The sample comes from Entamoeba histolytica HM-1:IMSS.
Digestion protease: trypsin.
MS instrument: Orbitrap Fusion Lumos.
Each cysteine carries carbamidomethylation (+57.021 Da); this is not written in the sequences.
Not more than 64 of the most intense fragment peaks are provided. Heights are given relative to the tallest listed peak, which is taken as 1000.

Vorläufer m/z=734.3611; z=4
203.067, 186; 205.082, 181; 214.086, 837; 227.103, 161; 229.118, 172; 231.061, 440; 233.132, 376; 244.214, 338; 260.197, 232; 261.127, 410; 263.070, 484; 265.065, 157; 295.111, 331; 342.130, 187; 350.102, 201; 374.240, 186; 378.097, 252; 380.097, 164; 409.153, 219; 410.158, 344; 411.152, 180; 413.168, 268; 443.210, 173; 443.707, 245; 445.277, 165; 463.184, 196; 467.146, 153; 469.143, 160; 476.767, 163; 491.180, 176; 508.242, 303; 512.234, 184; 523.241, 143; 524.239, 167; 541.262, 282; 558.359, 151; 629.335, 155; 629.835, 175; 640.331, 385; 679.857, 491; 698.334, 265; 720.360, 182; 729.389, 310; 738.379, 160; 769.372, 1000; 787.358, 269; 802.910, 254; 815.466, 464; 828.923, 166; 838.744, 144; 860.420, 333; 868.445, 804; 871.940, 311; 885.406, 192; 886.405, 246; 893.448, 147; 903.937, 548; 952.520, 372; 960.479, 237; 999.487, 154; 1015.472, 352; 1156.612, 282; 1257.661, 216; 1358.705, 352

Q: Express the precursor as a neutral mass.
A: Computed: 2933.415 Da. Method: (m/z − 1.00728) × 4.

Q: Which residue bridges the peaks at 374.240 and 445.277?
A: Spacing 71.037 -> alanine (A), residue mass 71.037.

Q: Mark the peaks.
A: 203.067: internal-SD | 227.103: internal-PE | 229.118: b2 | 233.132: internal-M(ox)L-28 | 260.197: y2 | 261.127: internal-M(ox)L | 263.070: internal-DM(ox) | 342.130: internal-PED | 350.102: internal-SDM(ox) | 374.240: y3 | 413.168: internal-PEDA | 445.277: y4 | 463.184: internal-M(ox)LSD | 476.767: y9^2+ | 508.242: b9^2+ | 512.234: internal-PEDAV | 558.359: y5 | 629.335: y12^2+ | 629.835: y12^2+ isotope | 679.857: y13^2+ | 698.334: b6 | 729.389: y14^2+ | 769.372: b7 | 802.910: y15^2+ | 815.466: y8 | 860.420: y16^2+ | 868.445: b8 | 871.940: y17-64^2+ | 903.937: y17^2+ | 952.520: y9 | 960.479: y18^2+ | 1015.472: b9 | 1156.612: y11 | 1257.661: y12 | 1358.705: y13

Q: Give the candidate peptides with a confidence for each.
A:
1. DIKPEDAVM(ox)LSDM(ox)VTTGFHGAELANIK: 99%

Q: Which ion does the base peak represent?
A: You are looking at b7 at m/z 769.372, which corresponds to the first 7 residues (DIKPEDA), charge 1+.

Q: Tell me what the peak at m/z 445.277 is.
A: At m/z 445.277: y4, corresponding to the last 4 residues (ANIK), charge 1+.

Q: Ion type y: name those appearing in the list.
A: y2, y3, y4, y5, y8, y9, y11, y12, y13, y14, y15, y16, y17 and y18.